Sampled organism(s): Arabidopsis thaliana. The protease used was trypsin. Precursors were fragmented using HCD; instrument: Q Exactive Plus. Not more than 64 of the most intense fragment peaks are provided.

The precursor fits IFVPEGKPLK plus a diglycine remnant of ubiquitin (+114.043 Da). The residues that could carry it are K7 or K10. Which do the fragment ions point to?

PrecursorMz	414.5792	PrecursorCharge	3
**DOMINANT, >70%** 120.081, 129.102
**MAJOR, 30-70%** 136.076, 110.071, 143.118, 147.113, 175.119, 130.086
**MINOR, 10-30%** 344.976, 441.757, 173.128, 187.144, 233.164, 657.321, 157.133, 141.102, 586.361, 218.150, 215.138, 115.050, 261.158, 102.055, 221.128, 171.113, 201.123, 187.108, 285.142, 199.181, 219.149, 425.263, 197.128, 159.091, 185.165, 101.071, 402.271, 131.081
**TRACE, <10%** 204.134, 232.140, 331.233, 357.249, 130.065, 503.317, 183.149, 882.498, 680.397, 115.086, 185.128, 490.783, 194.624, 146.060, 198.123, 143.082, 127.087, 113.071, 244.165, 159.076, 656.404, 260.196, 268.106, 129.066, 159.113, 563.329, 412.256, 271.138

y1 at 147.113, y2 at 260.196 and y3 at 357.249 can be explained by K7 but not by K10. IFVPEGK[GG]PLK, with K7 as the site.

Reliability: 0.99
Peaks accounted for: y1 +K = 147.113, y2 +L = 260.196, y3 +P = 357.249, y5 +GK[GG] = 656.404, y7 +PE = 882.498, y7++ = 441.757, b2 +IF = 261.158, y1-H2O = 129.102, y1-NH3 = 130.086, a2 = 233.164, imm(E) = 102.055, imm(F) = 120.081